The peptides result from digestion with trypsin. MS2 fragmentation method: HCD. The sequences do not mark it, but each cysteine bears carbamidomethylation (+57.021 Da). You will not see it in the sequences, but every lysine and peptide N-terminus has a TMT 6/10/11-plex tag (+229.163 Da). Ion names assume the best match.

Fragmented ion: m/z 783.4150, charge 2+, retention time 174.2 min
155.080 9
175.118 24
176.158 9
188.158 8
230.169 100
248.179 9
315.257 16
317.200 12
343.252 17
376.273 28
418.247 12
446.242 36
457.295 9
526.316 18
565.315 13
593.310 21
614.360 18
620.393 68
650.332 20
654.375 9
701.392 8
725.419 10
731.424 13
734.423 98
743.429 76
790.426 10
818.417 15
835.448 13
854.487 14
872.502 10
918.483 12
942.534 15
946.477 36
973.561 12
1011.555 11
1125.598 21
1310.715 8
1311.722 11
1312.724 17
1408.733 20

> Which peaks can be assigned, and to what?
y1 +R 175.118, y6 614.360, y7 +S 701.392, y10 +GAL 942.534, b1 +L 343.252, b2 +N 457.295, y11-H3PO4 1011.555, y12-H3PO4 1125.598, b3-H3PO4 526.316, b5-H3PO4 654.375, b7-H3PO4 854.487, a1 315.257, prec-H3PO4++ 734.423, tag ion 230.169

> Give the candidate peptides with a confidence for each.
LNS[Phospho]GALSPGITAR, 0.99

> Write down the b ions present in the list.
b1 and b2.

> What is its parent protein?
Ion transport domain-containing protein (CHLRE_02g112200v5, A0A2K3E314), residues 1548 to 1560.